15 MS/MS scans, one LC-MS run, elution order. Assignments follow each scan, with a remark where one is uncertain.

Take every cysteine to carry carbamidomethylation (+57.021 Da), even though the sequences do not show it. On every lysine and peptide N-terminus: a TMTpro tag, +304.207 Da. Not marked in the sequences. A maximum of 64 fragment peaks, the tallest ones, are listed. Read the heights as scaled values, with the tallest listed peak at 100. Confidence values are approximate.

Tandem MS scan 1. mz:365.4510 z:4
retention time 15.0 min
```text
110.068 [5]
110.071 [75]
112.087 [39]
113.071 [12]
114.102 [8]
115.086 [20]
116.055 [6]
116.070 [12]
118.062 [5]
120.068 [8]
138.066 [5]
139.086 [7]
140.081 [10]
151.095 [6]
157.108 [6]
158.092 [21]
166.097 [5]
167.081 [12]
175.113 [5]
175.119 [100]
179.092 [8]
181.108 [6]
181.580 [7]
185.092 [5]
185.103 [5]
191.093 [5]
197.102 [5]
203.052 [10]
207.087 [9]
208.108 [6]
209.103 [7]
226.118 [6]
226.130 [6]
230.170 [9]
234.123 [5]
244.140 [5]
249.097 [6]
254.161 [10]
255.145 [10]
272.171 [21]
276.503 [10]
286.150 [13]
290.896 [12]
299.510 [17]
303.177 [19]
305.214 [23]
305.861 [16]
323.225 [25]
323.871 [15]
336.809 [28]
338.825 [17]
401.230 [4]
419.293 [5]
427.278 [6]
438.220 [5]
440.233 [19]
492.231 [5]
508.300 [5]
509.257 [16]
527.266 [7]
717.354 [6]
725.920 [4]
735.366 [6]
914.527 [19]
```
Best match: unassigned

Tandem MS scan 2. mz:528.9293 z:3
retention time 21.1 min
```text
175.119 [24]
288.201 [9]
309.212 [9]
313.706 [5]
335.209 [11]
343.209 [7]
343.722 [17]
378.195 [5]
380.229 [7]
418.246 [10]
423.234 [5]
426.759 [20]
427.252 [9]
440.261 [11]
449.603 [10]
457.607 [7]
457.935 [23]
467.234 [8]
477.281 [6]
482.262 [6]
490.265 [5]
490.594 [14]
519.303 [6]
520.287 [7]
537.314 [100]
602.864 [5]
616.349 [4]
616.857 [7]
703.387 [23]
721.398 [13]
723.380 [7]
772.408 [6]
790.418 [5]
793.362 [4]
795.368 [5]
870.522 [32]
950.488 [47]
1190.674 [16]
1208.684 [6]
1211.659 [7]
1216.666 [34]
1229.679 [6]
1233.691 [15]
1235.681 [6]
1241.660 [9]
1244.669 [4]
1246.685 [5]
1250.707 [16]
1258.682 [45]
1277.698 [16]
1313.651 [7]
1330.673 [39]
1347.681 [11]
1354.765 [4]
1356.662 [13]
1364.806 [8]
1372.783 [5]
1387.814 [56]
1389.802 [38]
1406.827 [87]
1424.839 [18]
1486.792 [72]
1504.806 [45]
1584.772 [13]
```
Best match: RRS[+79.9663]PS[+79.9663]PPPAR (high)
Monoisotopic mass: 1583.7659 Da | Bond coverage: 5 of 9 | Taxon: Mus musculus
Fragment matches: y1 (175.119), b2++ (309.212), y3 (343.209), b3-H3PO4++ (343.722), y4-NH3 (423.234), y4 (440.261), y5-NH3 (520.287), y5 (537.314), y7-H3PO4 (703.387), b5-H3PO4 (950.488), parent (1584.772)

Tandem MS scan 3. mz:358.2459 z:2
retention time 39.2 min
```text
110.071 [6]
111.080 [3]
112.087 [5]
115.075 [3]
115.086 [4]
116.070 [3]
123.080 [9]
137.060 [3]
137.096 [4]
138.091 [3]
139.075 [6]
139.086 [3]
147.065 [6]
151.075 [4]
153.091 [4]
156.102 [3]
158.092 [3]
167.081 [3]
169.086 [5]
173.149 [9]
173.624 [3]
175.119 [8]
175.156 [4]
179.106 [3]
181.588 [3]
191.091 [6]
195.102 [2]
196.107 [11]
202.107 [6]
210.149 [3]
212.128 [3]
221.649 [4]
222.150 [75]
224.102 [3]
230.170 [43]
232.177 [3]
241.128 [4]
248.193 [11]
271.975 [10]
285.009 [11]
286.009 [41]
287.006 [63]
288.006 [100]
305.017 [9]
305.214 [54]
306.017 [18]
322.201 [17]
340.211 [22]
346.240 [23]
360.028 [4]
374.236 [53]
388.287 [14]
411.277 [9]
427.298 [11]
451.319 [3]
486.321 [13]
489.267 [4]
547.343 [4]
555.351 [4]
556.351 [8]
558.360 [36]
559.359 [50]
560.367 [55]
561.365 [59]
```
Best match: none found

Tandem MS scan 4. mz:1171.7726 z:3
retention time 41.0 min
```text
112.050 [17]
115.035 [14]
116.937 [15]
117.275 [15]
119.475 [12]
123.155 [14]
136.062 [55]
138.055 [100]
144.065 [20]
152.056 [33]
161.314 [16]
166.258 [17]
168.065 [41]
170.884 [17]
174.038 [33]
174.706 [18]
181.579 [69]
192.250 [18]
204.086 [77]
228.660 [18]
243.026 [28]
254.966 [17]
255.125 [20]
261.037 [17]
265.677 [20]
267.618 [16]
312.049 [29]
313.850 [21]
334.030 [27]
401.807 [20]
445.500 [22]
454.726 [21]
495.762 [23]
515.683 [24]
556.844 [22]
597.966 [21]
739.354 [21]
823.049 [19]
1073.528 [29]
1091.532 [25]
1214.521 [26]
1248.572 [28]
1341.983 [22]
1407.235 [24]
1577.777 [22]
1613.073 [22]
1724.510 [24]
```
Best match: no confident match

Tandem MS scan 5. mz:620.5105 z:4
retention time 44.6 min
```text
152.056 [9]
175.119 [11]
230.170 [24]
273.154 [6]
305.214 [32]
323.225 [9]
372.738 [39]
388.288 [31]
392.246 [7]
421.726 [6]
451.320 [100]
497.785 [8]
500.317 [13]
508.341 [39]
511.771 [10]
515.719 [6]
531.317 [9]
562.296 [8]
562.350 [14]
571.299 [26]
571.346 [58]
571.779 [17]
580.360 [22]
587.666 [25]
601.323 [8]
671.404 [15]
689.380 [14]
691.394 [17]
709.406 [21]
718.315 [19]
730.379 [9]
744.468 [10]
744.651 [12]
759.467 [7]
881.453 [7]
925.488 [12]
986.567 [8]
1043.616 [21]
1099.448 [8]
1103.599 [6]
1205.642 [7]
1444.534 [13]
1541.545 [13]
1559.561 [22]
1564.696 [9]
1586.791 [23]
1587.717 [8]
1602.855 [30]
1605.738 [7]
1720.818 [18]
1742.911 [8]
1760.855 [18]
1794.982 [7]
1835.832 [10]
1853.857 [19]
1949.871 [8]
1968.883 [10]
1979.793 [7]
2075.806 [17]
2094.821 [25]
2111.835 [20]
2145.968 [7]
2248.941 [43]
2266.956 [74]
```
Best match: unidentified

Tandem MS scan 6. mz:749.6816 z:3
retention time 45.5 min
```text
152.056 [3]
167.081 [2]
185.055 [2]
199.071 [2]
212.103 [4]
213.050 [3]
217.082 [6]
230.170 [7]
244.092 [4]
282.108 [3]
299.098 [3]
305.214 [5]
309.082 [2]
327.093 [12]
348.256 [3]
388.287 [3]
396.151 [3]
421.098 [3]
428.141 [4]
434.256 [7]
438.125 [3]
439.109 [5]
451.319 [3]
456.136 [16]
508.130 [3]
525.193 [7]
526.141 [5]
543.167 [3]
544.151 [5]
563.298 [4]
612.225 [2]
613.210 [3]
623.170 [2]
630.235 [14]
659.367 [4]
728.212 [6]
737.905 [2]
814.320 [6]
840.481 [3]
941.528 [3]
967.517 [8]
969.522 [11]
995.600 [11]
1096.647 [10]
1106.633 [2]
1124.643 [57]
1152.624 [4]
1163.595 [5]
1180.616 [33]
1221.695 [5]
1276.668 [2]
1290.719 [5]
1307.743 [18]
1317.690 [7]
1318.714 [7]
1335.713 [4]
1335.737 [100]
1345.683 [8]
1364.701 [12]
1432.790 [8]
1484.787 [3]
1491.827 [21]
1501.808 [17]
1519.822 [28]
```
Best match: EEKEPNPSPSDNES[+79.9663] (medium); alternatively EEKEPNPSPS[+79.9663]DNES (very low)
Localization is not certain.
Taxon: Mus musculus
Fragment matches (first sequence): int(PN) (212.103), y2-H3PO4 (217.082), int(NE) (244.092), whole tag (305.214), b1 (434.256), b2 (563.298), y6-H3PO4 (630.235), b6-H2O++ (659.367), y6 (728.212), y8-H3PO4 (814.320), b3 (995.600), a4 (1096.647), b4-H2O (1106.633), b4 (1124.643), b5 (1221.695), a6 (1307.743), b6-NH3 (1318.714), b6 (1335.737), b7 (1432.790), a8 (1491.827), b8-H2O (1501.808), b8 (1519.822)

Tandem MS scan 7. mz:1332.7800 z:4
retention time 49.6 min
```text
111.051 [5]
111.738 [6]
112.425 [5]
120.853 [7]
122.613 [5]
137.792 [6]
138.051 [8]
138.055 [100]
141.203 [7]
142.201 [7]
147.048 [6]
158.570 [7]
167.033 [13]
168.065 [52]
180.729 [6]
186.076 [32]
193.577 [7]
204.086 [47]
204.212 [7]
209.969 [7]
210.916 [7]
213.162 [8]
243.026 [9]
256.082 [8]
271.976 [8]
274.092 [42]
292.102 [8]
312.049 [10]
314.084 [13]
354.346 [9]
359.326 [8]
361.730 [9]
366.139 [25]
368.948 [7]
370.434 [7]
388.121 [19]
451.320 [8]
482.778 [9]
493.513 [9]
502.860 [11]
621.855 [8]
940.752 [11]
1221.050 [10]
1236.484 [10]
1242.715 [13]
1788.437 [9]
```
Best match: unassigned

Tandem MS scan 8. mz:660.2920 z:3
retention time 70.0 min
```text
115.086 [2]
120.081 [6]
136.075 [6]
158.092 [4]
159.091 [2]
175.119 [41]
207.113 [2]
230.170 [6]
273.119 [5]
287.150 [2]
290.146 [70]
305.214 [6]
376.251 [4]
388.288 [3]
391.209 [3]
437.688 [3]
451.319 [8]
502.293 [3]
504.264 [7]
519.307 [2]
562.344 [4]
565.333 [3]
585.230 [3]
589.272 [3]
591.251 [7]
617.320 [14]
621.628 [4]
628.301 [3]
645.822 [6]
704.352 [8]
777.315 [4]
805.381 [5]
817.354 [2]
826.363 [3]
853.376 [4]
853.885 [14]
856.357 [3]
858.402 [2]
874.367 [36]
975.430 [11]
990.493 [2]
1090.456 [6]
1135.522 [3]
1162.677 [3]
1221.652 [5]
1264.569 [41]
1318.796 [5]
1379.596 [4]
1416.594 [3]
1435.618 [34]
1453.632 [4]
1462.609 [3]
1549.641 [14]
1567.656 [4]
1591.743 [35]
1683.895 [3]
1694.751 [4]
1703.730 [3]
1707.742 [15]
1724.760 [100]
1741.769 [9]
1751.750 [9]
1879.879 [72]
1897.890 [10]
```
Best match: AGS[+79.9663]DSFRPGEWDDR (high)
Monoisotopic mass: 1977.8543 Da | Bond coverage: 9 of 13 | Taxon: Mus musculus
Fragment matches: imm F (120.081), y1-NH3 (158.092), imm W (159.091), y1 (175.119), y2-NH3 (273.119), y2 (290.146), whole tag (305.214), b1 (376.251), int(SFR) (391.209), y7++ (437.688), b3-H3PO4 (502.293), b7-H3PO4++ (504.264), int(PGEWD) (585.230), y9++ (589.272), y4 (591.251), b4-H3PO4 (617.320), b10-H3PO4++ (645.822), b5-H3PO4 (704.352), y6 (777.315), b13-H3PO4++ (853.885), y7-H2O (856.357), y7 (874.367), y10 (1264.569), y11 (1379.596), b12-H3PO4 (1591.743)

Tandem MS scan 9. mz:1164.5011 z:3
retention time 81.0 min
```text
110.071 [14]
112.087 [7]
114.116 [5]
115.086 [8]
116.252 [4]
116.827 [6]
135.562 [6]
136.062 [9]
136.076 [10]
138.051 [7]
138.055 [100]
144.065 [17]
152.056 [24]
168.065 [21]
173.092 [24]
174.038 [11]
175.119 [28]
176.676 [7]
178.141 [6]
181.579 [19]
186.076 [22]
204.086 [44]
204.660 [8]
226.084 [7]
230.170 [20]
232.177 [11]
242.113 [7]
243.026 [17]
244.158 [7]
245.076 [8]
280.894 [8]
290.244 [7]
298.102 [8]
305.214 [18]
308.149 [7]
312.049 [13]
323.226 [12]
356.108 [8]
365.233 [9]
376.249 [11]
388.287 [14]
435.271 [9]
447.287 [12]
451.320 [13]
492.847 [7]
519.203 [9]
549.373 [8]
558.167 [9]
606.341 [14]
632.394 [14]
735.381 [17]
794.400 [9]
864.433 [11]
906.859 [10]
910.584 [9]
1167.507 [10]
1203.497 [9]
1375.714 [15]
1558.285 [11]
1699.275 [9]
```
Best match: none found

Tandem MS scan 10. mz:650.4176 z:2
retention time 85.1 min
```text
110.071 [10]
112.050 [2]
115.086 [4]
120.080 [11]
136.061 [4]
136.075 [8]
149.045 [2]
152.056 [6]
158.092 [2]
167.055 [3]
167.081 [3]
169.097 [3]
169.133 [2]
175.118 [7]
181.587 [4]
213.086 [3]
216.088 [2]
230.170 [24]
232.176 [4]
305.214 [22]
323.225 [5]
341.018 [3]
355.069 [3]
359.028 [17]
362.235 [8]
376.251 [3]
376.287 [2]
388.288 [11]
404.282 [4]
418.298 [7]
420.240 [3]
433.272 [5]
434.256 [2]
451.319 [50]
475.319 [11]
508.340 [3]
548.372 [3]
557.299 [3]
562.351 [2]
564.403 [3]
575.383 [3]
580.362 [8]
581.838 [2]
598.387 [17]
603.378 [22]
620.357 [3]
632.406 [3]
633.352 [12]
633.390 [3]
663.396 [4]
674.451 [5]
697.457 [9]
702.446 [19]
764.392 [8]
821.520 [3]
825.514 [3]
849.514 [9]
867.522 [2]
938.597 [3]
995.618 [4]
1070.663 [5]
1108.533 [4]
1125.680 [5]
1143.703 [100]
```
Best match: no confident match

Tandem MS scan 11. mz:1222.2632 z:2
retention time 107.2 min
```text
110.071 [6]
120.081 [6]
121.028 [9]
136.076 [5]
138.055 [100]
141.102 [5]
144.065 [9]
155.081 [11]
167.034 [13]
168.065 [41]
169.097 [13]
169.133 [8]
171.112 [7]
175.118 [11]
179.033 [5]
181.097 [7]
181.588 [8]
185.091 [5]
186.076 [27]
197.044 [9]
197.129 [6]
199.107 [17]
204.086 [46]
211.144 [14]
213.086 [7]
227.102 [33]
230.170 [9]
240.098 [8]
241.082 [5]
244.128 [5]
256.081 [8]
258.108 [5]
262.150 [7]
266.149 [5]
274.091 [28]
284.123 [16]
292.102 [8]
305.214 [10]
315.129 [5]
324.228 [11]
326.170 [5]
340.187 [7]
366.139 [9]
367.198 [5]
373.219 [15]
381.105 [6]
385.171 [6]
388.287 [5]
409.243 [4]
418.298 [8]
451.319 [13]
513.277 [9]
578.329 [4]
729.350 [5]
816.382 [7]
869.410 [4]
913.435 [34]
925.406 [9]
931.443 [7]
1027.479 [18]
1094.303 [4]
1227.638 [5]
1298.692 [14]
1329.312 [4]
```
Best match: none found

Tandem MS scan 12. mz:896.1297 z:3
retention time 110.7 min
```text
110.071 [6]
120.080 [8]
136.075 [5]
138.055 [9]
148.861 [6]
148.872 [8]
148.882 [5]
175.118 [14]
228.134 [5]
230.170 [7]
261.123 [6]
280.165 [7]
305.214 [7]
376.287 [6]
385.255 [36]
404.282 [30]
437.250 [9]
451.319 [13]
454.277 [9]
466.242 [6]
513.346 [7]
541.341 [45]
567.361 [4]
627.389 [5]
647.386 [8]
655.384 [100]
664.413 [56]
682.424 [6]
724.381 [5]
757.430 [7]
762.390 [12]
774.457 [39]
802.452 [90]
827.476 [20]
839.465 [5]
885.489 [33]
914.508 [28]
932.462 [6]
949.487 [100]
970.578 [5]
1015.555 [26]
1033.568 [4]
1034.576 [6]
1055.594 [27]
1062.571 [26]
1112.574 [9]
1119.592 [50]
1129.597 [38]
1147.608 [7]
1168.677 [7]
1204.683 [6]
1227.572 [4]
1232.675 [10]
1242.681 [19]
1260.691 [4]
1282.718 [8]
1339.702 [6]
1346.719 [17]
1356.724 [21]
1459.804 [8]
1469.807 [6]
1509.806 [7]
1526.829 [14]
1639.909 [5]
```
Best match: VHNFM[+15.9949]LGLNLNTSYPLS[+79.9663]PLR (high)
Monoisotopic mass: 2685.3674 Da | Bond coverage: 13 of 19 | Taxon: Mus musculus
Fragment matches: imm H (110.071), imm F (120.080), imm Y (136.075), y1 (175.118), int(LN) (228.134), int(YP) (261.123), whole tag (305.214), a1 (376.287), y3 (385.255), b1 (404.282), y4-H3PO4 (454.277), b5-H2O++ (466.242), a2 (513.346), b2 (541.341), y5-H3PO4 (567.361), a3 (627.389), b3 (655.384), y6-H3PO4 (664.413), y6 (762.390), a4 (774.457), b4 (802.452), y7-H3PO4 (827.476), b5-CH4SO (885.489), y8-H3PO4 (914.508), b5-NH3 (932.462), b5 (949.487), y9-H3PO4 (1015.555), a6 (1034.576), b7-CH4SO (1055.594), b6 (1062.571), b7 (1119.592), y10-H3PO4 (1129.597), b8-CH4SO (1168.677), a8 (1204.683), y10 (1227.572), b8 (1232.675), y11-H3PO4 (1242.681), b9-CH4SO (1282.718), b9 (1346.719), y12-H3PO4 (1356.724), b10 (1459.804), y13-H3PO4 (1469.807), y14-H3PO4 (1526.829), y15-H3PO4 (1639.909)

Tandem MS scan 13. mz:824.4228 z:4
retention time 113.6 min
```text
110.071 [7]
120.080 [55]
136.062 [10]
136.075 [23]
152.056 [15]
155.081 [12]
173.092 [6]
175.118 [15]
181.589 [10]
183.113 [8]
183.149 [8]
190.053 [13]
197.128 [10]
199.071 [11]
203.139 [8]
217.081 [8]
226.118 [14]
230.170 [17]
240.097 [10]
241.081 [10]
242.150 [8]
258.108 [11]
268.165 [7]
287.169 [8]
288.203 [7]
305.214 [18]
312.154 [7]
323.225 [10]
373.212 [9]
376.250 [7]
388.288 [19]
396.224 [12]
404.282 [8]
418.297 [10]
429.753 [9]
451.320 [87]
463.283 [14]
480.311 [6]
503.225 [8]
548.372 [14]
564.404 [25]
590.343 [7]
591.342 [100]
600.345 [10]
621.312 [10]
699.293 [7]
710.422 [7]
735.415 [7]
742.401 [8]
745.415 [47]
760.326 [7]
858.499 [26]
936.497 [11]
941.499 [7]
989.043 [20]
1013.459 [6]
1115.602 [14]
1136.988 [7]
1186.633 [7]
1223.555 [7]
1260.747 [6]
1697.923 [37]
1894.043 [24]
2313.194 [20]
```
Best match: GTQPGLQEAQQVRPVTPSGFSEVVGS[+79.9663]ALA (fairly high)
Monoisotopic mass: 3293.6618 Da | Bond coverage: 9 of 28
Fragment matches: imm F (120.080), y2 (203.139), int(PGL) (268.165), whole tag (305.214), int(QPGL) (396.224), b2 (463.283), b3 (591.342), b5 (745.415), b6 (858.499), b16-H2O++ (989.043), b8 (1115.602), b9 (1186.633), b13 (1697.923), b15 (1894.043)

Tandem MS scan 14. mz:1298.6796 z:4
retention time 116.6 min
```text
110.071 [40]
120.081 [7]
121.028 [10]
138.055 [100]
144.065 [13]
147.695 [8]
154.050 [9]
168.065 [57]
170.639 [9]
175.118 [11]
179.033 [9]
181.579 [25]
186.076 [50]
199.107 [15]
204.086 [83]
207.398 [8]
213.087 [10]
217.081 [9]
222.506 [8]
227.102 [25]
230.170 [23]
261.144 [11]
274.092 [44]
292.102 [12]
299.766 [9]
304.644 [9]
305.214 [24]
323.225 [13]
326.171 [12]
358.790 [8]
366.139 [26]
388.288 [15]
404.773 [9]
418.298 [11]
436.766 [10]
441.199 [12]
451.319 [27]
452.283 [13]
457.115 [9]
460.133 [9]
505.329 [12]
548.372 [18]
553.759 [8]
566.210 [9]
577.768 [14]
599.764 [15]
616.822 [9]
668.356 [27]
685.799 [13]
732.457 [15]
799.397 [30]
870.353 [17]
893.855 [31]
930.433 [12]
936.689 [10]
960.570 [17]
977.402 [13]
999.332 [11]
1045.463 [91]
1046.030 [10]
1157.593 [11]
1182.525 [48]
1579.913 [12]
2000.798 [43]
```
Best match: unidentified

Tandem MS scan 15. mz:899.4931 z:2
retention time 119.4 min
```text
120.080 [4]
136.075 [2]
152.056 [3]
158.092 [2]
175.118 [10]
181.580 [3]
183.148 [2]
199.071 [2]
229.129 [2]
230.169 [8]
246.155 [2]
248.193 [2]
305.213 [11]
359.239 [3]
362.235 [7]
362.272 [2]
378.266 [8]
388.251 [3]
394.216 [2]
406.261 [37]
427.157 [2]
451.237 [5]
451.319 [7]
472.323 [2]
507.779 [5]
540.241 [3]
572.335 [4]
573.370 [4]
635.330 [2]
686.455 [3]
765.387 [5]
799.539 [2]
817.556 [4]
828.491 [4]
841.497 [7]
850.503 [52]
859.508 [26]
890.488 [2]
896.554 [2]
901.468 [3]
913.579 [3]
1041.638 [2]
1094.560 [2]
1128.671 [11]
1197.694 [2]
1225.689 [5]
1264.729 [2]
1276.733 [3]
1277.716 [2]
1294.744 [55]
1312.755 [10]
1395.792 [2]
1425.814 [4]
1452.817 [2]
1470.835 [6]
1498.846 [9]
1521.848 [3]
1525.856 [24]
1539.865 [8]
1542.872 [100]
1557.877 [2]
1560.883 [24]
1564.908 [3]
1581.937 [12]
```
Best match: TPS[+79.9663]SQNLLTLLAR (fairly high)
Monoisotopic mass: 1796.9722 Da | Bond coverage: 11 of 12 | Taxon: Mus musculus
Fragment matches: y1-NH3 (158.092), y1 (175.118), y2-NH3 (229.129), y2 (246.155), whole tag (305.213), y3 (359.239), a1 (378.266), b1 (406.261), y4 (472.323), b3-H3PO4 (572.335), y5 (573.370), y6 (686.455), y7 (799.539), parent-H3PO4++ (850.503), parent-H2O++ (890.488), y8-NH3 (896.554), b6-H3PO4 (901.468), y8 (913.579), y9 (1041.638), y10 (1128.671), y11-H3PO4 (1197.694), y12-H3PO4 (1294.744)

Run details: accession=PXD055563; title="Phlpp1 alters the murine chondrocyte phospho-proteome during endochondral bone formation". The material is from Mus musculus. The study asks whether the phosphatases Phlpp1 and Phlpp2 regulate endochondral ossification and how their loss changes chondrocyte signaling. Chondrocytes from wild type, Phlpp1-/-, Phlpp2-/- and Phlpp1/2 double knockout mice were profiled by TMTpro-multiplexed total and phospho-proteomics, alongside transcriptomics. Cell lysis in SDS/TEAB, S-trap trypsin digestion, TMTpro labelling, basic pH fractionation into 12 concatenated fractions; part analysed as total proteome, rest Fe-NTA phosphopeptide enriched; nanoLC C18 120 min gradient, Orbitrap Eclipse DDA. Sample conditions: material: chondrocytes; extract: phosphopeptide enriched (Fe-NTA); fraction: 08. Protease used: trypsin.